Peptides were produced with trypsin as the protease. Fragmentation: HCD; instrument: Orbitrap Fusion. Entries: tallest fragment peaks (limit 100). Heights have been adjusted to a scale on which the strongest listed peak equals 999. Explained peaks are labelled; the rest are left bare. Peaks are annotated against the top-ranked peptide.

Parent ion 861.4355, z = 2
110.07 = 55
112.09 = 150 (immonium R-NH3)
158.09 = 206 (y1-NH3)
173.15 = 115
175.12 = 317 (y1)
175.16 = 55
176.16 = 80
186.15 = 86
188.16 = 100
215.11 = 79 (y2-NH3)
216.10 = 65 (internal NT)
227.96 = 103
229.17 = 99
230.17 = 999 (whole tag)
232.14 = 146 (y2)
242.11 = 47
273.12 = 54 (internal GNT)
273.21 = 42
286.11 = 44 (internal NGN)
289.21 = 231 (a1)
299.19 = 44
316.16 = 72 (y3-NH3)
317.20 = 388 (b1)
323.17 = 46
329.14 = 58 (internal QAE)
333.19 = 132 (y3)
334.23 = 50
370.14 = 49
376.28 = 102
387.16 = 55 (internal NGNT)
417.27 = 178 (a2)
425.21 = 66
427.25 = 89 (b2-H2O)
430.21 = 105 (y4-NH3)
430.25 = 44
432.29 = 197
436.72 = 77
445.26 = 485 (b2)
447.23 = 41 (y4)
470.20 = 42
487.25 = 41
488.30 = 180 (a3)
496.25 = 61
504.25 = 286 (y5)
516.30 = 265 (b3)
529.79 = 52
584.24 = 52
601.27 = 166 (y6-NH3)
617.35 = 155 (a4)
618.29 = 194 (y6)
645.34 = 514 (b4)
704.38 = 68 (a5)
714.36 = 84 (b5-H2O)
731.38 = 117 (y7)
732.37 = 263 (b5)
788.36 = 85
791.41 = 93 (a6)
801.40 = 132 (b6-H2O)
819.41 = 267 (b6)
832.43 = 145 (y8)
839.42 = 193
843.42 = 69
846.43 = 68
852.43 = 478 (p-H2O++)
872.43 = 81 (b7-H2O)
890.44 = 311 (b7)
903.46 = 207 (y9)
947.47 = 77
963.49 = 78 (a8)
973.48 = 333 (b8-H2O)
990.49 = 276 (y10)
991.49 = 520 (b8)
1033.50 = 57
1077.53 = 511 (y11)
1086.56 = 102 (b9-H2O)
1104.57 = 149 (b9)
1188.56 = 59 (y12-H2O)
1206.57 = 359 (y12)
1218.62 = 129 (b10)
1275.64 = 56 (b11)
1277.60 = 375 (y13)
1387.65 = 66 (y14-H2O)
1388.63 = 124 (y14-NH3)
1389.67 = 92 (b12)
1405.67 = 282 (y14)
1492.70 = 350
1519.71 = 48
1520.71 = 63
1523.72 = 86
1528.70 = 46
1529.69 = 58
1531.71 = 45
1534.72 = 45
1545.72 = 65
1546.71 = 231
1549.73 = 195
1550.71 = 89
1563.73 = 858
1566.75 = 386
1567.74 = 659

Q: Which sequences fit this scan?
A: {"[TMT6plex]-SQAESSATINGNTGR": "confident, 99%"}

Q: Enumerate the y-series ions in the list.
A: y1, y2, y3, y4, y5, y6, y7, y8, y9, y10, y11, y12, y13 and y14.

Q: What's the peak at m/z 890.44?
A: At m/z 890.44 the ion is b7, which denotes the first 7 residues (SQAESSA), charge 1+.

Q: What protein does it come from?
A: LD09503p (CG4877, Q95RV6), residues 1122 to 1136 (other genes whose proteins hold it: 1).

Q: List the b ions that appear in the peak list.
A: b1, b2, b3, b4, b5, b6, b7, b8, b9, b10, b11 and b12.